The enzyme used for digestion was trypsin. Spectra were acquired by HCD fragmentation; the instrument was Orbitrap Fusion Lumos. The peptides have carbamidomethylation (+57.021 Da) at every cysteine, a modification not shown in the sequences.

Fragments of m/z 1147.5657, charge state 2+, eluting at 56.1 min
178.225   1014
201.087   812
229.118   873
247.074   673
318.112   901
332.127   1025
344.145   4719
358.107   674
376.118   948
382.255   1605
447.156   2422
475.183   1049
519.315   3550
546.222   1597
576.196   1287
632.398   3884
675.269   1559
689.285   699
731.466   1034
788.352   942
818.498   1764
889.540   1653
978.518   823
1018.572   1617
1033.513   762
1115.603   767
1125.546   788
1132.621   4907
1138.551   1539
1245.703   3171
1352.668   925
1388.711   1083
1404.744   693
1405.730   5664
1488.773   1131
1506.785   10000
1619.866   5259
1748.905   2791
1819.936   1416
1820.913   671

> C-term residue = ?
K = lysine.

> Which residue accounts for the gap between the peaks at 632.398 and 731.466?
The gap amounts to 99.068; the matching residue is valine (V) at residue mass 99.068.

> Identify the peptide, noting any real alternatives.
VEDMAELTCLNEASVLHNLK(+8) (confident)

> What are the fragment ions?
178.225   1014 none
201.087   812 int AE
229.118   873 b2
247.074   673 int DM
318.112   901 int DMA
332.127   1025 int MAE
344.145   4719 b3
358.107   674 int EDM-18
376.118   948 int EDM
382.255   1605 y3
447.156   2422 int EDMA
475.183   1049 b4
519.315   3550 y4
546.222   1597 b5
576.196   1287 none
632.398   3884 y5
675.269   1559 b6
689.285   699 none
731.466   1034 y6
788.352   942 b7
818.498   1764 y7
889.540   1653 y8
978.518   823 none
1018.572   1617 y9
1033.513   762 y18^2
1115.603   767 y10-17
1125.546   788 none
1132.621   4907 y10
1138.551   1539 precursor-18^2
1245.703   3171 y11
1352.668   925 none
1388.711   1083 y12-17
1404.744   693 none
1405.730   5664 y12
1488.773   1131 y13-18
1506.785   10000 y13
1619.866   5259 y14
1748.905   2791 y15
1819.936   1416 y16
1820.913   671 none